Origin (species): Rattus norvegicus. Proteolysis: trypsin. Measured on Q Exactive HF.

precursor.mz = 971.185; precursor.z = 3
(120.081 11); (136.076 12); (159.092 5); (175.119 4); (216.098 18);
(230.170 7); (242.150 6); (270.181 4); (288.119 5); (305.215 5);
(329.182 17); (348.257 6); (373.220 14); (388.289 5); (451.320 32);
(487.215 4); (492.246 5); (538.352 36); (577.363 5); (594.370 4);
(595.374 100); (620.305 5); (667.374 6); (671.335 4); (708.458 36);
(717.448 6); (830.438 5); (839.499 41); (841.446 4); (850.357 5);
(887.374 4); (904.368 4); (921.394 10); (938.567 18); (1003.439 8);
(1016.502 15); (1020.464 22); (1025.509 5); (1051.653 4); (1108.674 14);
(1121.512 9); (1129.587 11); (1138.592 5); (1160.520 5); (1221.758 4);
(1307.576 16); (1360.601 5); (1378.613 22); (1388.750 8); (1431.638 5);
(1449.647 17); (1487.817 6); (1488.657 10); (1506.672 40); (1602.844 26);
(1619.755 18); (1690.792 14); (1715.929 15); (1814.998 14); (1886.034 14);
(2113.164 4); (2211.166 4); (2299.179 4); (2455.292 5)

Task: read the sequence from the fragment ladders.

Precursor (3+) at m/z 971.185: neutral mass 2910.533 Da.

Here is the y series, read from the C-terminus and starting from water plus a proton (19.018):
y1 451.320: +432.302 = K(+304.21)
y2 538.352: +87.032 = S
y3 595.374: +57.022 = G
y4 708.458: +113.084 = L/I
y5 839.499: +131.041 = M
y6 938.567: +99.068 = V
y7 1051.653: +113.086 = L/I
y8 1108.674: +57.021 = G
y9 1221.758: +113.084 = L/I
The gap from the last y ion to the whole peptide (MH+) is 1689.78, which corresponds to an unread stretch

The b ions, taken from the N-terminus, build up from a proton (1.007):
b2 216.098: +215.091 = a gap, perhaps N + T, or Q + S
b3 329.182: +113.084 = L/I
b4 492.246: +163.064 = Y
b5 620.305: +128.059 = Q
b7 850.357: +230.052 = perhaps D + D
b8 921.394: +71.037 = A
b9 1020.464: +99.070 = V
b10 1121.512: +101.048 = T
b 1307.576: +186.064 = a gap, perhaps W, or A + D, or E + G
b 1378.613: +71.037 = A
b 1449.647: +71.034 = A
b 1506.672: +57.025 = G
b 1619.755: +113.083 = L/I
b 1690.792: +71.037 = A

That gives (215.091 Da)LYQ(230.052 Da)AVT(186.064 Da)AAGLALGLVMLGSK(tmtpro); these steps do not settle the rest. Mass does not tell L from I, so L stands for either.

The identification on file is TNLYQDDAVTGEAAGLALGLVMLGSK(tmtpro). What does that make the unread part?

Gap 215.091 -> TN (215.091)
Gap 230.052 -> DD (230.054)
Gap 186.064 -> GE (186.064)
The peptide's calculated mass is 2910.533 Da.

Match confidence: 0.99
Fragment matches: immonium Y 136.08 | b2 216.10 | internal AGL 242.15 | internal GLV 270.18 | internal TGE 288.12 | intact tag 305.22 | b3 329.18 | y1 451.32 | b4 492.25 | y2 538.35 | y3-H2O 577.36 | y3 595.37 | b5 620.31 | y4 708.46 | y5 839.50 | b7 850.36 | b8-NH3 904.37 | b8 921.39 | y6 938.57 | b9-NH3 1003.44 | b9 1020.46 | y7 1051.65 | y8 1108.67 | b10 1121.51 | b11-H2O 1160.52 | y9 1221.76 | b12 1307.58 | b13-H2O 1360.60 | b13 1378.61 | b14-H2O 1431.64 | b14 1449.65 | b15-H2O 1488.66 | b15 1506.67 | b16 1619.76 | b17 1690.79 | b23-H2O 2299.18